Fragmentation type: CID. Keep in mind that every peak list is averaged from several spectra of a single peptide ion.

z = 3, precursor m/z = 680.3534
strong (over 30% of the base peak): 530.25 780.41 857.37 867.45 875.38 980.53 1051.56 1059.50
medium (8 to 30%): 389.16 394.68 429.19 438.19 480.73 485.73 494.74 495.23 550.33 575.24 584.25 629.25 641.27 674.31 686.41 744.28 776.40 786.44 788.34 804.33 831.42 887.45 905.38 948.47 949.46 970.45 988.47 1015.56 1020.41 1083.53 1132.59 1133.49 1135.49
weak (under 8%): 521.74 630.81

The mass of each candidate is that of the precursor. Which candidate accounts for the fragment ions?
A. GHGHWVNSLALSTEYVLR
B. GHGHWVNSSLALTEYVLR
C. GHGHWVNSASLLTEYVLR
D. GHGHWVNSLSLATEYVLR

Option A: GHGHWVNSLALSTEYVLR.

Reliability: firm, 99%
Marked peaks:
550.33 y4+
780.41 y6+
867.45 y7+
980.53 y8+
1051.56 y9+
389.16 b4+
575.24 b5+
674.31 b6+
788.34 b7+
394.68 b7++
875.38 b8+
438.19 b8++
988.47 b9+
494.74 b9++
1059.50 b10+
530.25 b10++
857.37 b8-H2O+
429.19 b8-H2O++
970.45 b9-H2O+
485.73 b9-H2O++
521.74 b10-NH3++
495.23 b9++ iso1